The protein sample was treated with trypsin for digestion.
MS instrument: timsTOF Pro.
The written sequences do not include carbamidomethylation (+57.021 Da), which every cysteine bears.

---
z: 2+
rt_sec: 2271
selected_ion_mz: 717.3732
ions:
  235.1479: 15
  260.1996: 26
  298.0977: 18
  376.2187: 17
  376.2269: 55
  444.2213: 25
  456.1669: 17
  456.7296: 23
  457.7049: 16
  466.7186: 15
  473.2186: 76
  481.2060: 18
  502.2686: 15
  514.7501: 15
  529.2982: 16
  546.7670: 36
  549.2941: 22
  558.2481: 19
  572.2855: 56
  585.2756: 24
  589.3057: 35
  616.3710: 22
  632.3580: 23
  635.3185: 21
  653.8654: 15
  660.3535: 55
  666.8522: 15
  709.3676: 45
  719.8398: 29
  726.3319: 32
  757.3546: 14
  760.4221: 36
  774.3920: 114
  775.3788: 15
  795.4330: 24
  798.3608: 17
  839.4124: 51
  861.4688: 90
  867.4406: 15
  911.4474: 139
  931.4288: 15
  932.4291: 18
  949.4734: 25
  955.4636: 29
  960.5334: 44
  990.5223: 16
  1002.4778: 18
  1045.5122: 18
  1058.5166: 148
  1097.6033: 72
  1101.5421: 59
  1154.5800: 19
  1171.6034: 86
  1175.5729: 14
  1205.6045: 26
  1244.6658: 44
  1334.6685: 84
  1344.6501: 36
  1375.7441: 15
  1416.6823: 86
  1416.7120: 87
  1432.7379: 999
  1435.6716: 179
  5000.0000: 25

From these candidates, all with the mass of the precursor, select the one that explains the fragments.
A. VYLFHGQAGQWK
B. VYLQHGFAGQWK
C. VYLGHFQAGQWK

It is A, VYLFHGQAGQWK.

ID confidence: 0.99
Fragment assignments: 1058.52 y9, 911.45 y8, 774.39 y7, 1171.60 y10, 1334.67 y11, 1101.54 b10, 572.29 y5-NH3, 376.23 b3, 660.35 b5, 589.31 y5, 444.22 y3-NH3, 632.36 a5, 635.32 b11-H2O^2, 1154.58 y10-NH3, 235.15 a2, 757.35 y7-NH3